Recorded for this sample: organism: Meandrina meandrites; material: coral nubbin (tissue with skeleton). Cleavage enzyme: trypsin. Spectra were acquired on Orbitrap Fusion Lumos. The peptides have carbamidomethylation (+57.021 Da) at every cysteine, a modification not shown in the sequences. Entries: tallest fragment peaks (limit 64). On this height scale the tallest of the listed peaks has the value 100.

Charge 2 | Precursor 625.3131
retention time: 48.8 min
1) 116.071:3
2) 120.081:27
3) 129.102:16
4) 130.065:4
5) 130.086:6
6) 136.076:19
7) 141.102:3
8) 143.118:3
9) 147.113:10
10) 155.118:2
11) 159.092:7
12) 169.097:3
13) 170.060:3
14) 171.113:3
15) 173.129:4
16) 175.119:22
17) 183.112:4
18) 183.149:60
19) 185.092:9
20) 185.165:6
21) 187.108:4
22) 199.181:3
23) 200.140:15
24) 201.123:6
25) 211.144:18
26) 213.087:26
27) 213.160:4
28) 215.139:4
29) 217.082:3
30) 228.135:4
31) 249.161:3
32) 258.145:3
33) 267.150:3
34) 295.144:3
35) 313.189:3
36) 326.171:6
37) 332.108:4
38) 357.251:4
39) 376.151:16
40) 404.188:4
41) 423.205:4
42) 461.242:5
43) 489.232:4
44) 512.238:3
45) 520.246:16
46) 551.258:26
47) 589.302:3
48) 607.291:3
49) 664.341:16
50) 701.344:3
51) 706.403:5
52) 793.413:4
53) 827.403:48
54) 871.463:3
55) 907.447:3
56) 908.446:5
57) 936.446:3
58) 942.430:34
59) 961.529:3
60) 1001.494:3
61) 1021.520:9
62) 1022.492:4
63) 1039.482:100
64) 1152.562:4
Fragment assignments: 120.081 [immonium F]; 136.076 [immonium Y]; 175.119 [y1]; 183.149 [a2]; 185.092 [PD-CO internal]; 211.144 [b2]; 213.087 [PD internal]; 326.171 [LPD internal]; 376.151 [PDY internal]; 404.188 [y3]; 489.232 [LPDY internal]; 520.246 [y8++]; 551.258 [y4]; 664.341 [y5]; 827.403 [y6]; 942.430 [y7]; 1039.482 [y8]; 1152.562 [y9]
Sequence: PLPDYLFNDR
Certainty: 99%
Calculated mass: 1248.6139 Da; Precursor error: -1.8 ppm; Order not fixed by the main ion series: N8-D9